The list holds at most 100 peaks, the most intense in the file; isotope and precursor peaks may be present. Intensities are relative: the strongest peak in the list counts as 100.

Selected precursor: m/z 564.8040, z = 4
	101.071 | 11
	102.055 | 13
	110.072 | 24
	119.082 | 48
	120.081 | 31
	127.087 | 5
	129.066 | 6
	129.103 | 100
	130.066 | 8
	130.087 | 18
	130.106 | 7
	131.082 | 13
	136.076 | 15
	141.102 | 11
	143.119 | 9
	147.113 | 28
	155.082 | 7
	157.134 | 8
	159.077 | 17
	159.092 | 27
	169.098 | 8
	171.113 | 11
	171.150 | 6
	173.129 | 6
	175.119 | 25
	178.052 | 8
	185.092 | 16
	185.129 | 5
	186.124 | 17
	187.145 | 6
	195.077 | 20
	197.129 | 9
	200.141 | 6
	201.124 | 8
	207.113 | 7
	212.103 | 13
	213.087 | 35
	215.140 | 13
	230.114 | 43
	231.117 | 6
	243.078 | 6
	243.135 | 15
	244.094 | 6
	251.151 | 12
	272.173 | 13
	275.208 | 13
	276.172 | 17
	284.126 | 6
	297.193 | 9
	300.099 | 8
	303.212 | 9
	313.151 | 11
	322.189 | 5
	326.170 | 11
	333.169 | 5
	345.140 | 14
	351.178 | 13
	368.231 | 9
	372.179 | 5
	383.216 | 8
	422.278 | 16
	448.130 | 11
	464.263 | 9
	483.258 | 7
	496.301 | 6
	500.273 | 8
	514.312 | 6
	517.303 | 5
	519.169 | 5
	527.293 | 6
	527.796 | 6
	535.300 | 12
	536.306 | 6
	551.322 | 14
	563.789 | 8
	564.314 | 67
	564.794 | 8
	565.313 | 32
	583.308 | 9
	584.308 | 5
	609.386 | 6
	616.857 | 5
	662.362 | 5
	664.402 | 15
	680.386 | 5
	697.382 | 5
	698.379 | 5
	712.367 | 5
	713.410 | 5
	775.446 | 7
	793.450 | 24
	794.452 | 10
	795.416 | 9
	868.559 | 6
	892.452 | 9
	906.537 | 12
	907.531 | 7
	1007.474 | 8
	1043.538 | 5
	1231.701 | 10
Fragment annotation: 101.071 = immonium Q; 102.055 = immonium E; 120.081 = immonium F; 129.103 = y1-H2O; 130.087 = y1-NH3; 130.106 = y1-H2O isotope; 147.113 = y1; 212.103 = b2-H2O; 213.087 = b2-NH3; 230.114 = b2; 231.117 = b2 isotope; 275.208 = y2; 284.126 = int(DPA); 297.193 = int(PAK); 313.151 = int(PNT); 326.170 = int(PDI); 345.140 = b3; 368.231 = int(PAKA); 372.179 = int(EIE); 422.278 = y3; 551.322 = y4; 664.402 = y5; 712.367 = b7; 775.446 = y6-H2O; 793.450 = y6; 794.452 = y6 isotope; 906.537 = y7; 1007.474 = b10-NH3; 1231.701 = y10
Suggested sequence: TQDPAKAPNTPDILEIEFKK with an M+1 precursor
ID confidence: 90%
PTMs: none | Cleavages seen: 11 of 19 | Protein match: Argininosuccinate synthase (ASS1, P00966) | Protein positions: 210-229 | Protein's organism: Homo sapiens | Neutral mass: 2255.187 Da (M+1 peak)

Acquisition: Sample species: Homo sapiens. Digestion enzyme: trypsin. These are HCD spectra.